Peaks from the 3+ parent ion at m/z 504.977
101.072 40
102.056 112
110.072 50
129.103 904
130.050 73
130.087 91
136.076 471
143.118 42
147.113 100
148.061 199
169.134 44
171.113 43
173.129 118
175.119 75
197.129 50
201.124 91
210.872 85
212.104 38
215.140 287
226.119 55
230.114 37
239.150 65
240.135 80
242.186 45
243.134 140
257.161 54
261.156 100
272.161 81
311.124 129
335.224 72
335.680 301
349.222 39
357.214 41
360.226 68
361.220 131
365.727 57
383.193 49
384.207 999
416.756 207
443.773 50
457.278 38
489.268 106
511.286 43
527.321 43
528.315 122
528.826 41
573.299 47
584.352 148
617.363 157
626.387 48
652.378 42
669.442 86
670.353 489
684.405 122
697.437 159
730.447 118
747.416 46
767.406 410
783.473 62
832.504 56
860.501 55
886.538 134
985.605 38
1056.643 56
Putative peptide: KQTVAVGVIKEVNK
Conf.: 99%
Close rivals: none in contention
PTMs: none; Cleavages seen: 11 of 13; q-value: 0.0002; Measured neutral mass: 1511.909 Da
Peaks accounted for: {"101.072": "immonium Q", "102.056": "immonium E", "129.103": "y1-H2O+", "130.087": "y1-NH3+", "147.113": "y1+", "239.150": "b2-H2O+", "240.135": "b2-NH3+", "257.161": "b2+", "261.156": "y2+", "272.161": "internal TVA", "357.214": "y6-NH3++", "360.226": "y3+", "365.727": "y6++", "443.773": "y8++", "457.278": "b4+", "489.268": "y4+", "511.286": "b5-NH3+", "528.315": "b5+", "528.826": "y10++", "617.363": "y5+", "684.405": "b7+", "730.447": "y6+", "783.473": "b8+", "886.538": "y8+", "985.605": "y9+", "1056.643": "y10+"}

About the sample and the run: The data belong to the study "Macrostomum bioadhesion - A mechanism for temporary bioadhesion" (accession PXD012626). Sample origin: Macrostomum lignano. Experimental condition: strain: DV1; material: tail tissue; extract: deglycosylated. Enzymatic digestion was performed using Lys-N. Recorded with HCD fragmentation (instrument: Q Exactive).